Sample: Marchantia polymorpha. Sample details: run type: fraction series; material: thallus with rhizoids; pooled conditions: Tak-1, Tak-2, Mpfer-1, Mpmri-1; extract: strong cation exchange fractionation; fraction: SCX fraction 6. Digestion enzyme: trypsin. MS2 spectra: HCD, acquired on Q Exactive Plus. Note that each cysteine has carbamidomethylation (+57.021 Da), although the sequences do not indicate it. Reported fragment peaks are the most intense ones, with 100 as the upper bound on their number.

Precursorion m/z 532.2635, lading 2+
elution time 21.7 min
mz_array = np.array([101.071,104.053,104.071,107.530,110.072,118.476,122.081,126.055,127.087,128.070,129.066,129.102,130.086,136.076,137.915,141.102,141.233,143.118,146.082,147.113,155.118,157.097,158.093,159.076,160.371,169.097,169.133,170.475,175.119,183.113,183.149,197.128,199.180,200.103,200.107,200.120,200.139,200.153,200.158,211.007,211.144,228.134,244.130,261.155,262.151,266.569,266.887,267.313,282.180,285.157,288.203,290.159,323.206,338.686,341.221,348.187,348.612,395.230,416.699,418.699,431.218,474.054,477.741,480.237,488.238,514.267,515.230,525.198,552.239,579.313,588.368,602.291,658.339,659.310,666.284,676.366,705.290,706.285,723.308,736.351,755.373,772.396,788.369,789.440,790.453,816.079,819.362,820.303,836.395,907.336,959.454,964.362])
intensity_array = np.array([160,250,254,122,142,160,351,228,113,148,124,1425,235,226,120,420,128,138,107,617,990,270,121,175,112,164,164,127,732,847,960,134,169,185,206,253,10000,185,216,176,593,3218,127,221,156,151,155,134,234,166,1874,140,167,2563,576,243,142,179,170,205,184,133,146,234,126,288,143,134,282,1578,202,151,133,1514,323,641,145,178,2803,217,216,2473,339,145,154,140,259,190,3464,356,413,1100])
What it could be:
1) NILGNGM(+15.99)SNK (0.99)
Formula: C42H74N14O16S
Theoretical neutral mass: 1062.5128 Da
Precursor error: -0.3 ppm
Explained intensity: 56%
Cleavages seen: 7 of 9
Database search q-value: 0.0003
Observed mass: 1062.512 Da
Stretches of unproven order: N1-I2, G6-M7
Assigned peaks:
ion	m/z
a2	200.139
y8	836.395
b2	228.134
y7	723.308
y8-CH4SO	772.396
y7-CH4SO	659.310
y1-H2O	129.102
y1	147.113
b3	341.221
y6	666.284
y5	552.239
y8-NH3	819.362
immonium M	104.053
y3	348.187
y1-NH3	130.086
y2	261.155
y8 2+	418.699
y7-NH3	706.285
b3-H2O	323.206
int LGN	285.157
y6-CH4SO	602.291
y7-H2O	705.290
y2-NH3	244.130